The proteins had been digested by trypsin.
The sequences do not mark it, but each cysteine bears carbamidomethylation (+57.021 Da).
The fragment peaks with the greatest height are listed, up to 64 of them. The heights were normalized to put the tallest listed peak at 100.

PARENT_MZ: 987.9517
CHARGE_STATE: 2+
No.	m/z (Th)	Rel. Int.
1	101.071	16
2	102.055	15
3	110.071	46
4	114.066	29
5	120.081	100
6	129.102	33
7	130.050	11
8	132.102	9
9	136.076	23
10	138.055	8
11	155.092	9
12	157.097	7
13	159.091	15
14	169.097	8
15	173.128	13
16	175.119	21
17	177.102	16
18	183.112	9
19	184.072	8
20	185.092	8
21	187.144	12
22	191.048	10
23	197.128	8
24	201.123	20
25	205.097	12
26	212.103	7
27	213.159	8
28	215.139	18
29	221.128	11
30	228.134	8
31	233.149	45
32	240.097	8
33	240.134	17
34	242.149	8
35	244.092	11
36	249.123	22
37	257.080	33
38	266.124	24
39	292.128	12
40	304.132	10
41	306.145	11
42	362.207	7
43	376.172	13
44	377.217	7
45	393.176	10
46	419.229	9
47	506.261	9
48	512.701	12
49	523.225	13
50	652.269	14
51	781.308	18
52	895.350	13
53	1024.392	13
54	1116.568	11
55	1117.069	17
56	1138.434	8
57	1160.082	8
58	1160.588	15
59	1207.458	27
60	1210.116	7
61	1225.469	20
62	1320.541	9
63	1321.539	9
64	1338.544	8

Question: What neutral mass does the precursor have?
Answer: Multiplying (m/z − 1.00728) by 2 gives a neutral mass of 1973.889 Da.

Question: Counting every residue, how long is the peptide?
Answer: The peptide has 18 residues.

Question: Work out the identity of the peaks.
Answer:
- y1 +L, 132.102
- y2 +T, 233.149
- b2 +HQ, 266.124
- b4 +QE, 523.225
- b5 +E, 652.269
- b6 +E, 781.308
- b7 +N, 895.350
- b8 +E, 1024.392
- b10 +GG, 1138.434
- b11 +S, 1225.469
- b12 +I, 1338.544
- y2-H2O, 215.139
- y3-H2O, 362.207
- y4-H2O, 419.229
- y5-H2O, 506.261
- b3-H2O, 376.172
- b11-H2O, 1207.458
- b12-H2O, 1320.541
- b12-NH3, 1321.539
- internal SI-CO, 173.128
- internal GF-CO, 177.102
- internal SI-H2O, 183.112
- internal SI, 201.123
- internal GF, 205.097
- internal FT-CO, 221.128
- internal EN, 244.092
- internal FT, 249.123
- internal SGF, 292.128
- internal GFT, 306.145
- internal SGFT, 393.176
- imm Q, 101.071
- imm E, 102.055
- imm H, 110.071
- imm F, 120.081

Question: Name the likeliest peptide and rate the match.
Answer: HQQEEENEGGSILSGFTL
Estimated probability: 99%

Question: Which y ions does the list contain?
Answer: y1 and y2.

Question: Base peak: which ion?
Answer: Ion: imm F. m/z: 120.081. Corresponds to the immonium ion of phenylalanine.